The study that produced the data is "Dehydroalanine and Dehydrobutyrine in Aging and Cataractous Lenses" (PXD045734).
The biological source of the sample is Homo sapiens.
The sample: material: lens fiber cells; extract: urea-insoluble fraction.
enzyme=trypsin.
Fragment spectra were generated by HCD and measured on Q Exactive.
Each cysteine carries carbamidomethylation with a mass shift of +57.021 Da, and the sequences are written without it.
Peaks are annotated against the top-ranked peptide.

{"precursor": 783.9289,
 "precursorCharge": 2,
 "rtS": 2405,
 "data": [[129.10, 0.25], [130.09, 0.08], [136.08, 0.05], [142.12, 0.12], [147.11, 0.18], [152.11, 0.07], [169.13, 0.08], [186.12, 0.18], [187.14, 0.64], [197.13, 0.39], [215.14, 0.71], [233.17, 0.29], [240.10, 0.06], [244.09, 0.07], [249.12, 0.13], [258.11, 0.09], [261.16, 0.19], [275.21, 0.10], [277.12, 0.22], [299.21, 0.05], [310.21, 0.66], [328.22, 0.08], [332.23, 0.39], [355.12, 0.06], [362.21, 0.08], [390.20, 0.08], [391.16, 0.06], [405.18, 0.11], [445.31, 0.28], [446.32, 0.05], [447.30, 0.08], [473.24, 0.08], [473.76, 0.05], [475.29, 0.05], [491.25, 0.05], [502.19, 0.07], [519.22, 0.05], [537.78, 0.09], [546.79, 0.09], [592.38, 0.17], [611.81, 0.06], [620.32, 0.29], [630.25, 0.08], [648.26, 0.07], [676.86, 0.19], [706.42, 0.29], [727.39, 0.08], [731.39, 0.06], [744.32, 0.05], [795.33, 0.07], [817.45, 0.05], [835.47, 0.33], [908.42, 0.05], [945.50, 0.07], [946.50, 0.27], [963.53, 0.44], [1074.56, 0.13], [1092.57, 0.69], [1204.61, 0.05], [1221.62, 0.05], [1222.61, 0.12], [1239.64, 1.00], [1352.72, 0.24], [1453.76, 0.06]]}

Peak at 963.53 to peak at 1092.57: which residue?
It works out to 129.04, which fits glutamate (E) (residue mass 129.04).

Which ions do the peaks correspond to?
y1 +K 147.11
y2 +K 275.21
y3 +G 332.23
y4 +L 445.31
y5 +F 592.38
y6 +N 706.42
y7 +E 835.47
y8 +Q 963.53
y9 +E 1092.57
y9++ 546.79
y10 +F 1239.64
y10++ 620.32
y11 +I 1352.72
y11++ 676.86
y12++ +T 727.39
b2 +LT 215.14
b3 +I 328.22
b4 +F 475.29
y1-H2O 129.10
y1-NH3 130.09
y7-H2O 817.45
y8-NH3 946.50
y8-NH3++ 473.76
y9-H2O 1074.56
y9-H2O++ 537.78
y10-H2O 1221.62
y10-NH3 1222.61
y10-NH3++ 611.81
b2-H2O 197.13
b3-H2O 310.21
a2 187.14
a4 447.30
GK internal 186.12
IF-CO internal 233.17
EQ-H2O internal 240.10
EN internal 244.09
FE-CO internal 249.12
EQ internal 258.11
IF internal 261.16
FE internal 277.12
LGK internal 299.21
TIF internal 362.21
IFE internal 390.20
ENF internal 391.16
FEQ internal 405.18
TIFE internal 491.25
QENF internal 519.22

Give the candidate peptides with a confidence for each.
LTIFEQENFLGKK
Estimated confidence: 0.99